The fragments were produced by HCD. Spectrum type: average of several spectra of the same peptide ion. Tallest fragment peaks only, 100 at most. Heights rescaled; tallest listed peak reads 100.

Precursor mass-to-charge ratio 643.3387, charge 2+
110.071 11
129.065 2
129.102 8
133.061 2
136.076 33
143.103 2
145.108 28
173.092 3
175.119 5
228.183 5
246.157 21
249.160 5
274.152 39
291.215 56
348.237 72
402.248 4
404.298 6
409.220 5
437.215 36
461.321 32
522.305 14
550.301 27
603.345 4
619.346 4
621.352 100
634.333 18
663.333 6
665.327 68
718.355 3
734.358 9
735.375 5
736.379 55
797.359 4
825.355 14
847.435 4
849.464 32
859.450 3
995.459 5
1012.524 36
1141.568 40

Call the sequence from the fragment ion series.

The 2+ precursor at m/z 643.3387 corresponds to a neutral mass of 1284.663 Da.

y ladder from the C-terminus, baseline water + proton = 19.018:
y1 291.215: +272.197 = K(+144.10)
y2 348.237: +57.022 = G
y3 461.321: +113.084 = L/I
y ion 621.352: +160.031 = maybe C + G; order not shown
y ion 736.379: +115.027 = D
y ion 849.464: +113.085 = L/I
y ion 1012.524: +163.060 = Y
Remaining mass between the last y ion and MH+: 273.15 = E with the terminal +144.10

b series, read from the N-terminus, beginning at a proton (1.007):
b1 274.152: +273.145 = E with the terminal +144.10
b2 437.215: +163.063 = Y
b3 550.301: +113.086 = L/I
b4 665.327: +115.026 = D
b ion 825.355: +160.028 = maybe C + G; order not shown
b ion 995.459: +170.104 = maybe A + V, or G + L/I; order not shown
From the last b ion to the whole peptide (MH+ - H2O): 272.20 = K(+144.10)

Reading, N- to C-terminus: (itraq4)-EYLD[160.028 Da]LGK(itraq4) (unresolved stretches are given as masses). I and L are not distinguished.

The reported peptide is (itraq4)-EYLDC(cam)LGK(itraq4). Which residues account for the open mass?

Gap 160.028 -> C(cam) (160.031)
Total: 1284.663 Da calculated, 1284.663 Da from the precursor.

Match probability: 99%
Fragment assignments: {"136.08": "imm. Y", "145.11": "intact tag", "246.16": "a1", "274.15": "b1", "291.22": "y1", "348.24": "y2", "409.22": "a2", "437.22": "b2", "461.32": "y3", "522.31": "a3", "550.30": "b3", "603.35": "y4-18", "621.35": "y4", "634.33": "precursor-18^2+", "665.33": "b4", "736.38": "y5", "797.36": "a5", "825.36": "b5", "849.46": "y6", "995.46": "b7", "1012.52": "y7"}